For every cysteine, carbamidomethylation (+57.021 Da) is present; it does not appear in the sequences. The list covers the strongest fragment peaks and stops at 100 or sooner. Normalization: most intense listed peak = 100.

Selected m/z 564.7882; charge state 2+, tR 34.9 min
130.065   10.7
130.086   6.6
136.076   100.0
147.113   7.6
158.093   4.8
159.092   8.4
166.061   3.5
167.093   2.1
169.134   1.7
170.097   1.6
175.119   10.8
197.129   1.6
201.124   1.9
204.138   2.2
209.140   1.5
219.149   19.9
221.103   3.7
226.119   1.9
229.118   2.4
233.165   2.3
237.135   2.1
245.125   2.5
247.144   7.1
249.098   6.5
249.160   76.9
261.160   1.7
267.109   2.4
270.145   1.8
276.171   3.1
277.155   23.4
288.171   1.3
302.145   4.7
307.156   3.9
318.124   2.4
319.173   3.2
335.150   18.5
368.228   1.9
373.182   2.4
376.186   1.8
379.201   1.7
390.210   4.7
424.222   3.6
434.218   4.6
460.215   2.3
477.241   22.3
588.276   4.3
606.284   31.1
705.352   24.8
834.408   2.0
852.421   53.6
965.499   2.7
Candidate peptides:
1. YIFVESAGSR | 99%
Chemical formula: C51H77N13O16
Calculated mass: 1127.5611 Da
Source protein: Collagen alpha-3(VI) chain (COL6A3, A0A5F5PTP6)
Species: Equus caballus
Measured neutral mass: 1127.562 Da
Assignments: 175.119 = y1; 319.173 = y3; 390.210 = y4; 477.241 = y5; 606.284 = y6; 705.352 = y7; 852.421 = y8; 965.499 = y9; 277.155 = b2; 424.222 = b3; 158.093 = y1-NH3; 245.125 = y2-NH3; 302.145 = y3-NH3; 373.182 = y4-NH3; 460.215 = y5-NH3; 588.276 = y6-H2O; 834.408 = y8-H2O; 249.160 = a2; 201.124 = int(VE-CO); 219.149 = int(FV-CO); 229.118 = int(VE); 233.165 = int(IF-CO); 247.144 = int(FV); 261.160 = int(IF); 376.186 = int(FVE); 136.076 = immonium Y

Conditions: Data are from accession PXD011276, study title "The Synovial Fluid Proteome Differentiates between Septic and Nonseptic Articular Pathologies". The biological source of the sample is Equus caballus. Conditions of this sample: material: synovial fluid; health: osteoarthritis; extract: ProteoMiner low-abundance protein enrichment, on-bead tryptic digest. Digestion of the proteins employed trypsin. Measurements were performed with Q Exactive as the instrument.